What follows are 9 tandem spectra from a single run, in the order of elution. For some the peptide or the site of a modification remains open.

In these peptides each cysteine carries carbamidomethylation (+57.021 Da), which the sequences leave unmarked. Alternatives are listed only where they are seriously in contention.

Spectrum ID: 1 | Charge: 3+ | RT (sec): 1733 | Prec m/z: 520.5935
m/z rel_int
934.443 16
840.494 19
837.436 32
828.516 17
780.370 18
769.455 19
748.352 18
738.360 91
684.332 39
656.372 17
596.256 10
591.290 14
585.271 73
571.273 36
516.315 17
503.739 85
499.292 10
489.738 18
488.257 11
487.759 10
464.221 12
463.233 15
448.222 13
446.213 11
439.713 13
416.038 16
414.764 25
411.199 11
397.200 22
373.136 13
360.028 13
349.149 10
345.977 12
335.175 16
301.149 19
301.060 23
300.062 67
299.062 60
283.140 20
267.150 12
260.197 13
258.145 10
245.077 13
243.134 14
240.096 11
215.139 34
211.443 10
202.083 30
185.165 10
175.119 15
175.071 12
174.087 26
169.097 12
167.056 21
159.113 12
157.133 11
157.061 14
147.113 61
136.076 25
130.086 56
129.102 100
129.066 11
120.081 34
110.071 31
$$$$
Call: DSLRPDHGQYMIK
Est. probability: 0.99
Annotation:
129.102,y1-H2O
503.739,b9 2+
585.271,b10 2+
147.113,y1
130.086,y1-NH3
684.332,b6
110.071,imm(H)
136.076,imm(Y)
260.197,y2
439.713,b8 2+
175.071,a2
411.199,b7 2+
349.149,internal-GQY

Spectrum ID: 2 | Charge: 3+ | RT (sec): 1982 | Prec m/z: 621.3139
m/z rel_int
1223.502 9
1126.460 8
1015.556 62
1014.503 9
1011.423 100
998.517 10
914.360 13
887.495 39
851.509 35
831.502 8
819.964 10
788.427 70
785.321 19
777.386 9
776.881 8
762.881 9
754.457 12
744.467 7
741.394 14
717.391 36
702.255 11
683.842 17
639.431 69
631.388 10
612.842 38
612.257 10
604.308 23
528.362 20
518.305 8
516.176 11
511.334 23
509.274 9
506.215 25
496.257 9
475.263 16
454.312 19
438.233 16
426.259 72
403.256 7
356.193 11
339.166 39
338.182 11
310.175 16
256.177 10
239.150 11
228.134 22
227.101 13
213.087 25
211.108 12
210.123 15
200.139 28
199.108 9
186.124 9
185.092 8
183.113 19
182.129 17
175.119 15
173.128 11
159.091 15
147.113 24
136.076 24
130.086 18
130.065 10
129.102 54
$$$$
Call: VRVVGKPDPECEWYK
Est. probability: 0.99
Annotation:
1011.423,y7
426.259,b8 2+
639.431,b6
129.102,y1-H2O
851.509,b8
506.215,y7 2+
213.087,internal-PD
136.076,imm(Y)
147.113,y1
511.334,b5
454.312,b4
785.321,y5
130.086,y1-NH3
683.842,b12 2+
438.233,internal-KPDP
310.175,y2
159.091,imm(W)
914.360,y6
227.101,internal-PE
702.255,internal-PECEW
239.150,b2-NH3
516.176,internal-PECE
612.257,y9 2+
256.177,b2
199.108,internal-PE-CO
496.257,y3
186.124,internal-GK
1223.502,y9
777.386,b13 2+ 13C
185.092,internal-PD-CO
776.881,b13 2+
1126.460,y8
Further peaks fit a co-eluting peptide: QVQVALETAQR/2 at m/z 621.84, with y1 175.119, b2 228.134, b3 356.193, y4 475.263, y5 604.308, y6 717.391, y7 788.427, y8 887.495, y9 1015.556

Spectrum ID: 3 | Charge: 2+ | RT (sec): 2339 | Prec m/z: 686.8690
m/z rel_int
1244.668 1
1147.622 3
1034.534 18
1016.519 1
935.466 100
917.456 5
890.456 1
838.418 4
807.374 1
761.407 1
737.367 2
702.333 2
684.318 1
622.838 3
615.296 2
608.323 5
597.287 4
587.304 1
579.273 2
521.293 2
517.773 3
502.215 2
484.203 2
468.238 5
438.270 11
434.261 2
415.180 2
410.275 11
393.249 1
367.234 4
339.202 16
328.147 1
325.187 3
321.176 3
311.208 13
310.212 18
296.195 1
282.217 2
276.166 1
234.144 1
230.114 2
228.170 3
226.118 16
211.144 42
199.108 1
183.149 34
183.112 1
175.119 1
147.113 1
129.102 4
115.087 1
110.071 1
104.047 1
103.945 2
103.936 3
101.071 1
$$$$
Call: GAPIVPTESSISSK
Est. probability: 0.99
Annotation:
935.466,y9
211.144,internal-PI
183.149,internal-PI-CO
310.212,internal-PIV
1034.534,y10
226.118,b3
339.202,b4
311.208,a4
438.270,b5
410.275,a5
468.238,y9 2+
917.456,y9-H2O
608.323,y6
129.102,y1-H2O
838.418,y8
622.838,y12 2+
321.176,y3
517.773,y10 2+
1147.622,y11
502.215,internal-PTESS
737.367,y7
415.180,internal-PTES
434.261,y4
521.293,y5
615.296,internal-PTESSI
147.113,y1
1016.519,y10-H2O
101.071,a2
199.108,internal-PT
1244.668,y12
234.144,y2

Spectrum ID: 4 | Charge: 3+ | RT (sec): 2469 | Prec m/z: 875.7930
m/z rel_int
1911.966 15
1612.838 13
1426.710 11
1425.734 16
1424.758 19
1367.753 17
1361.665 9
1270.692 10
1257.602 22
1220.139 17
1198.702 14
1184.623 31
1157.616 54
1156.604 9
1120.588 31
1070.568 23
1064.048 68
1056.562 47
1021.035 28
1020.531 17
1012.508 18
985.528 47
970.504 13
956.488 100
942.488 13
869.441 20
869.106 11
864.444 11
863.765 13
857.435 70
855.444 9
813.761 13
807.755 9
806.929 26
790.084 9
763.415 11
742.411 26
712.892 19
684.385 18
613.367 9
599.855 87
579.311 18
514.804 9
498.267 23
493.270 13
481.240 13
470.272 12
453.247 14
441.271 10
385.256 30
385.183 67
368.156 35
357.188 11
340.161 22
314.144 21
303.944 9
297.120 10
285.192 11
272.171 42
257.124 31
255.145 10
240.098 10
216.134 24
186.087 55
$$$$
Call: NAAGAISKPSDSTGPITAKDEVELPR at M+1
Est. probability: 0.90
Annotation:
956.488,y18 2+
857.435,y7
1064.048,y20 2+
385.183,b5
186.087,b2
1157.616,y10
1056.562,y9
985.528,y8
272.171,y2
368.156,b5-NH3
1120.588,y21 2+
257.124,b3
1184.623,y23 2+
385.256,y3
1021.035,y19 2+ 13C
742.411,y6
806.929,y15 2+
216.134,internal-SK
498.267,b6
1257.602,b14
314.144,b4
712.892,y13 2+
684.385,y12 2+
1012.508,b11
579.311,y10 2+
1367.753,y12
1020.531,y19 2+
1220.139,y24 2+
1911.966,y18
481.240,b6-NH3
813.761,y24 3+
493.270,y8 2+
1612.838,y15
470.272,a6
864.444,y16 2+
763.415,y14 2+
357.188,a5
297.120,b4-NH3
1270.692,y11
255.145,y2-NH3
240.098,b3-NH3
855.444,y16-H2O 2+
613.367,y5
790.084,y23 3+

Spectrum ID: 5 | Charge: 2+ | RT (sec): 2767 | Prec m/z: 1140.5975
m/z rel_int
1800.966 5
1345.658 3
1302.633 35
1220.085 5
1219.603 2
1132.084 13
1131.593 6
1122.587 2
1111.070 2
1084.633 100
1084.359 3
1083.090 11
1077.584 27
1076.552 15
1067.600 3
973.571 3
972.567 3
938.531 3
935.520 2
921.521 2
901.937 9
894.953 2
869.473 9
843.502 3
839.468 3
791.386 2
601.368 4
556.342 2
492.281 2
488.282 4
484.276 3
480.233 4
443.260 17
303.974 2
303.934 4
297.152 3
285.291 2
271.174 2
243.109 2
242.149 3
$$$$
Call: DAHRPGWLPVSESVTRPTFK
Est. probability: 0.60
Annotation:
1132.084,prec-NH3 2+
1083.090,y19 2+
1131.593,prec-H2O 2+
1800.966,y16
480.233,b4
1345.658,b12
935.520,y8
894.953,b16 2+
492.281,y4

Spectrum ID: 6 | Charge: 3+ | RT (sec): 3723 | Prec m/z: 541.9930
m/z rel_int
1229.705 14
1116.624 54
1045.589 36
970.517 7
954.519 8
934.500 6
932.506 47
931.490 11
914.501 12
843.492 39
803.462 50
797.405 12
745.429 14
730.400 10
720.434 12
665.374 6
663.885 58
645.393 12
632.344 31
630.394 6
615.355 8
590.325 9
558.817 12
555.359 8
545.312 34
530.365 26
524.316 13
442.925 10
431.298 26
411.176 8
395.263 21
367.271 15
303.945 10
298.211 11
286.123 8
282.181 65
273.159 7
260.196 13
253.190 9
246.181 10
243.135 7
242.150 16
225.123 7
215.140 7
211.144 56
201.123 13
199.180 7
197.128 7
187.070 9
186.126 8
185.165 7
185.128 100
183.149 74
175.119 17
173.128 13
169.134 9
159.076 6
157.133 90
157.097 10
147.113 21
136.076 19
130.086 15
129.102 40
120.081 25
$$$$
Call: ALIPLALEGTDVGKVK
Est. probability: 0.99
Annotation:
185.128,b2
157.133,a2
183.149,internal-IP-CO
282.181,internal-PLA
663.885,y13 2+
211.144,internal-IP
1116.624,y11
803.462,y8
932.506,y9
129.102,y1-H2O
1045.589,y10
530.365,y5
431.298,y4
147.113,y1
395.263,b4
367.271,a4
130.086,y1-NH3
1229.705,y12
645.393,y6
914.501,y9-H2O
558.817,y11 2+
720.434,y14 2+
298.211,b3
246.181,y2
157.097,internal-VG
442.925,y13 3+
187.070,internal-EG
615.355,y12 2+
186.126,internal-GK
243.135,internal-LE
215.140,internal-LE-CO
225.123,internal-LE-H2O
159.076,internal-GT

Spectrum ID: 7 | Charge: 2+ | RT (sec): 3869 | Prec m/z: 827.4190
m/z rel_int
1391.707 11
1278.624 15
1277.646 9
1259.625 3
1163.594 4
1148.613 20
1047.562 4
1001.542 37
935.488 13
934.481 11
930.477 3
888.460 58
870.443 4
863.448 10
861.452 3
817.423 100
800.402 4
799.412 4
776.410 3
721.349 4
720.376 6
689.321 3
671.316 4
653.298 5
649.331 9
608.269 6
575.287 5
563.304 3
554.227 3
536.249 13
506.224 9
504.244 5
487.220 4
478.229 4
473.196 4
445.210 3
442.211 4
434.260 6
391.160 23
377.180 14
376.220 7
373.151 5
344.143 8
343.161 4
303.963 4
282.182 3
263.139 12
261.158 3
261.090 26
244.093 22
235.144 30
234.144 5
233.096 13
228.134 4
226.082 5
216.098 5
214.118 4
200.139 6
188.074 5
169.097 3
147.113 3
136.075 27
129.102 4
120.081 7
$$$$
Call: YVNEFLAPALCTQK
Est. probability: 0.99
Annotation:
817.423,y7
888.460,y8
1001.542,y9
235.144,a2
136.075,imm(Y)
391.160,internal-NEF
244.093,internal-NE
1148.613,y10
1278.624,b11
377.180,b3
536.249,y4
263.139,b2
1391.707,y12
934.481,b8
649.331,y5
1277.646,y11
506.224,b4
376.220,y3
120.081,imm(F)
720.376,y6
226.082,internal-NE-H2O
373.151,internal-NEF-H2O
216.098,internal-NE-CO
653.298,b5
504.244,internal-NEFL
343.161,internal-VNE
442.211,internal-PALC
671.316,internal-PALCTQ
799.412,y7-H2O
129.102,y1-H2O
214.118,internal-VN
478.229,a4
870.443,y8-H2O
800.402,y7-NH3
282.182,internal-LAP
147.113,y1
1259.625,y11-H2O
169.097,internal-AP
261.158,internal-FL

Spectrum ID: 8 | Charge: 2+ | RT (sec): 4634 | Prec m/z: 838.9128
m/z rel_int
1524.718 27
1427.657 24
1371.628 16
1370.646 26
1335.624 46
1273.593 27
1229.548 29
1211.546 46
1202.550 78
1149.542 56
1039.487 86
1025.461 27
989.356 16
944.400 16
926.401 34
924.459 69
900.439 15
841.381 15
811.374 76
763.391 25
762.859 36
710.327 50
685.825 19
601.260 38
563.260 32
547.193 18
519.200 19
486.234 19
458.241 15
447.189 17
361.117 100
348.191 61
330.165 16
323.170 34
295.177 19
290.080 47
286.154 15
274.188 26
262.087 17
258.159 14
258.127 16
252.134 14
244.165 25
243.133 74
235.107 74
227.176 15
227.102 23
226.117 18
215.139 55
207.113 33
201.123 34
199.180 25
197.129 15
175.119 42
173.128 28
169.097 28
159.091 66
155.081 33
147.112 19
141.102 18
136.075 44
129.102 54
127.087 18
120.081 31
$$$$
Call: ELVWGEDLEQSFPK
Est. probability: 0.90
Annotation:
243.133,b2
159.091,imm(W)
1149.542,y10
215.139,a2
129.102,y1-H2O
1335.624,y11
120.081,imm(F)
244.165,y2
147.112,y1
Further peaks fit a co-eluting peptide: CEAWTDPEPGPAYDLTFCEVR/3 at m/z 838.36, with y1 175.119, y2 274.188, b2 290.080, b3 361.117, b4 547.193, y4 563.260, y5 710.327, y6 811.374, y7 924.459, y8 1039.487, y9 1202.550, y10 1273.593, y11 1370.646, y12 1427.657, y13 1524.718

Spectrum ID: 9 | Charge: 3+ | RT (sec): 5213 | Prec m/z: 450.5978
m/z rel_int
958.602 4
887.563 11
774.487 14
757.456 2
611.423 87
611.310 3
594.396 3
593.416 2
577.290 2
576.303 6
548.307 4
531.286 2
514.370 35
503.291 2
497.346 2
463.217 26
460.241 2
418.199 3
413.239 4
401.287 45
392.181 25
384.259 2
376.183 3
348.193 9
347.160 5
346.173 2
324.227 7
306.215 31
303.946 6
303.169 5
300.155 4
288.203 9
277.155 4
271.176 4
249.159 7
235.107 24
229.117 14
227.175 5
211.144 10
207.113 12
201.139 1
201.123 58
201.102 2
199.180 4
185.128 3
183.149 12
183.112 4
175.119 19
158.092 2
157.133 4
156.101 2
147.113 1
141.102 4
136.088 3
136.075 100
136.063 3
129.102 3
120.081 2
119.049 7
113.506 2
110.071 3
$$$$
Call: DLYALYPLLIR
Est. probability: 0.99
Annotation:
136.075,imm(Y)
611.423,y5
201.123,a2
401.287,y3
514.370,y4
306.215,y5 2+
463.217,b4
392.181,b3
235.107,internal-YA
175.119,y1
229.117,b2
774.487,y6
207.113,internal-YA-CO
183.149,internal-PL-CO
887.563,y7
211.144,internal-PL
348.193,internal-LYA
288.203,y2
249.159,internal-LY-CO
324.227,internal-PLL
576.303,b5
227.175,internal-LL
548.307,a5
157.133,internal-AL-CO
199.180,internal-LL-CO
271.176,y2-NH3
958.602,y8
277.155,internal-LY
185.128,internal-AL
594.396,y5-NH3
158.092,y1-NH3
384.259,y3-NH3
757.456,y6-NH3
497.346,y4-NH3

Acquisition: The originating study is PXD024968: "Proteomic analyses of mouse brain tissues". The sample originates from Mus musculus. Digested with trypsin. Fragmentation by HCD; spectra measured on Q Exactive HF.